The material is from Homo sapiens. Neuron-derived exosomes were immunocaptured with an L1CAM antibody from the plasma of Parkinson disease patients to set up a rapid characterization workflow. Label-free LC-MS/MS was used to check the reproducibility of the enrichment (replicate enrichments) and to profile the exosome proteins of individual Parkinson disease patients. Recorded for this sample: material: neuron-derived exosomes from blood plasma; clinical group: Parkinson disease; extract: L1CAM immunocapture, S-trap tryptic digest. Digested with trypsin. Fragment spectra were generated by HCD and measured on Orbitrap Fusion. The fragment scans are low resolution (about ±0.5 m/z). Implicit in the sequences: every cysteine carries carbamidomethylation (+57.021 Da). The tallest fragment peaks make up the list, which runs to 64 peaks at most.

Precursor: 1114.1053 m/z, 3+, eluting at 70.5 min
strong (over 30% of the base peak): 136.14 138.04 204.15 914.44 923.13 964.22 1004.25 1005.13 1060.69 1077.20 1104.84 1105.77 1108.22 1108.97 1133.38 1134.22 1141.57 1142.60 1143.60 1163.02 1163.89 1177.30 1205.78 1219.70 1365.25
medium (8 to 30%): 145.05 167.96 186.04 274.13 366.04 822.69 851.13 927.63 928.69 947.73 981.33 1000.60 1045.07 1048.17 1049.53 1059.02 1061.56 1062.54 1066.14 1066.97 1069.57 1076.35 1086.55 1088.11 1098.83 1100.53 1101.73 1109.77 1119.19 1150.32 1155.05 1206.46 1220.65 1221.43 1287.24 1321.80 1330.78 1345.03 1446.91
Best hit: (fo)-GSYGSGGSSYGSGGGSYGSGGGGGGHGSYGSGSSSGGYR 10% / GSYGS(fo)GGSSYGSGGGSYGSGGGGGGHGSYGSGSSSGGYR 5% / GSYGSGGS(fo)SYGSGGGSYGSGGGGGGHGSYGSGSSSGGYR 5% / GSYGSGGSS(fo)YGSGGGSYGSGGGGGGHGSYGSGSSSGGYR 5%
Localization is not certain.
Neutral mass: 3339.294 Da
Peak identities for the first candidate: imm(Y) 136.14, a2 145.05, y19++ 822.69, y20++ 851.13, y10 914.44, y22++ 923.13, y23++ 1004.25, y24++ 1048.17, b26++ 1060.69, y25++ 1076.35, y26++ 1104.84, precursor-H2O+++ 1108.22, y27++ 1133.38, y28++ 1177.30, y29++ 1205.78, y30++ 1287.24, y31++ 1330.78